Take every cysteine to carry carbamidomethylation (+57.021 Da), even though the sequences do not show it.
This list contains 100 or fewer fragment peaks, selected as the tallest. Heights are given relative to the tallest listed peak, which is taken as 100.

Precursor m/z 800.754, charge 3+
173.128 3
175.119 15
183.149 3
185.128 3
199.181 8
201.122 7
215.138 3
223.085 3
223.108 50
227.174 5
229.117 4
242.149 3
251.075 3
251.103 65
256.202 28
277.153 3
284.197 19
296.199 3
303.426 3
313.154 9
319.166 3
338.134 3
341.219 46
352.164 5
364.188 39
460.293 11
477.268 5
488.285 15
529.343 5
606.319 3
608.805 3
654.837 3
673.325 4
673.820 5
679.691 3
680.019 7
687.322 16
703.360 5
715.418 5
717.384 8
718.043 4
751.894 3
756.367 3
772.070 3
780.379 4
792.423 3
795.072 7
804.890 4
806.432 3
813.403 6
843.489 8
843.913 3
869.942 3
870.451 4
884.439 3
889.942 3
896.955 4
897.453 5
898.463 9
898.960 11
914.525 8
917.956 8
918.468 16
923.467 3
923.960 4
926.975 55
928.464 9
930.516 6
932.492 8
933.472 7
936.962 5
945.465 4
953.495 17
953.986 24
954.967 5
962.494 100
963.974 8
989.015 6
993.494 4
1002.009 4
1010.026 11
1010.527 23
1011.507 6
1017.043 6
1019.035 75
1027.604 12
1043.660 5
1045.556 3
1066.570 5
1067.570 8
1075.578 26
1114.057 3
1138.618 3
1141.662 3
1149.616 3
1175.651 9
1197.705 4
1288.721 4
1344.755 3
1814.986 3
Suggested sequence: SYIIAGGLGGFGLELAQWLIQR and a calcium ion in place of two protons (+37.947 Da), position not fixed by the fragments
ID confidence: strong
Other possibilities: none found
Precursor neutral mass: 2399.240 Da
Annotation: 175.119 (y1); 529.343 (y4); 715.418 (y5); 843.489 (y6); 914.525 (y7); 1027.604 (y8); 813.403 (y14 2+); 869.942 (y15 2+); 898.463 (y16 2+); 926.975 (y17 2+); 962.494 (y18 2+); 1019.035 (y19 2+); 679.691 (y19 3+); 1075.578 (y20 2+); 717.384 (y20 3+); 251.103 (b2); 364.188 (b3); 477.268 (b4); 804.890 (y14-NH3 2+); 889.942 (y16-NH3 2+); 917.956 (y17-H2O 2+); 918.468 (y17-NH3 2+); 953.495 (y18-H2O 2+); 953.986 (y18-NH3 2+); 1010.026 (y19-H2O 2+); 1010.527 (y19-NH3 2+); 1066.570 (y20-H2O 2+); 223.108 (a2); 795.072 (p-NH3 3+); 185.128 (IA internal); 199.181 (II-CO internal); 227.174 (II internal); 242.149 (IQ internal); 277.153 (YI internal); 870.451 (y15 2+ 13C); 898.960 (y16 2+ 13C)

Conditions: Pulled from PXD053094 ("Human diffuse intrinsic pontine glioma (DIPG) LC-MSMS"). In terms of species, the sample is from Homo sapiens. Sample conditions: material: anti-Flag immunoprecipitate from whole-cell lysate; extract: Flag affinity pull-down, SDS-PAGE gel bands. Digested with trypsin. Acquisition details: instrument Q Exactive HF, fragmentation HCD.